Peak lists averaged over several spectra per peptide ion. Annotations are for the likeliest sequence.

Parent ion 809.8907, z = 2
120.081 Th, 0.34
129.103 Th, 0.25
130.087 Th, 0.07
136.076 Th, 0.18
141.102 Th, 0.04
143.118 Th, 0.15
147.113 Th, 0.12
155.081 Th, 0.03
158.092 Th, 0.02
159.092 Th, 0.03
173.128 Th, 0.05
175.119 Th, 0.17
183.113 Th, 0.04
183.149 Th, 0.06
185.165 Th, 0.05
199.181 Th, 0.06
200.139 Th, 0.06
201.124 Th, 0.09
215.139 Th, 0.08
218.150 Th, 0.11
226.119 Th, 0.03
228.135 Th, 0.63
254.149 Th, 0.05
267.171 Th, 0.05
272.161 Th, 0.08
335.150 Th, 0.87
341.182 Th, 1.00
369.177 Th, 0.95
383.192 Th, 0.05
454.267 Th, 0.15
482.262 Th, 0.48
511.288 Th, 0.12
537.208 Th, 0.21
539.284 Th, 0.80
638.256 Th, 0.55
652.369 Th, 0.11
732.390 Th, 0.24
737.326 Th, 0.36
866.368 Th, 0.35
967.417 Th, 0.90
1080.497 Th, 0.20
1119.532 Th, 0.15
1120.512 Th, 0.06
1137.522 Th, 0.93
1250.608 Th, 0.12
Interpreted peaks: y1 at 175.119, y2 at 335.150, y4 at 537.208, y5 at 638.256, y6 at 737.326, y7 at 866.368, y8 at 967.417, y9 at 1080.497, y10 at 1137.522, y11 at 1250.608, b4 at 369.177, b5 at 482.262, b6 at 539.284, b7 at 652.369, y1-NH3 at 158.092, a4 at 341.182, a5 at 454.267, a6 at 511.288, internal-VT-CO at 173.128, internal-VT-H2O at 183.113, internal-VT at 201.124, internal-LT at 215.139, internal-GLT-H2O at 254.149, internal-GLT at 272.161
Best hit: E[Glu->pyro-Glu]SGLLGLTEVTSDC[Carbamidomethyl]R [99%]
Formula: C66H111N19O26S
Calculated monoisotopic mass: 1617.7668 Da
Intensity explained: 76%
Cleavages seen: 10 of 14
Protein match: Acetate kinase (ackA, P0A6A3)
Organism: Escherichia coli
Order not shown by the fragments: E1-L4, S12-D13

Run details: Organism(s): Escherichia coli. The technique used to fragment the peptides was HCD.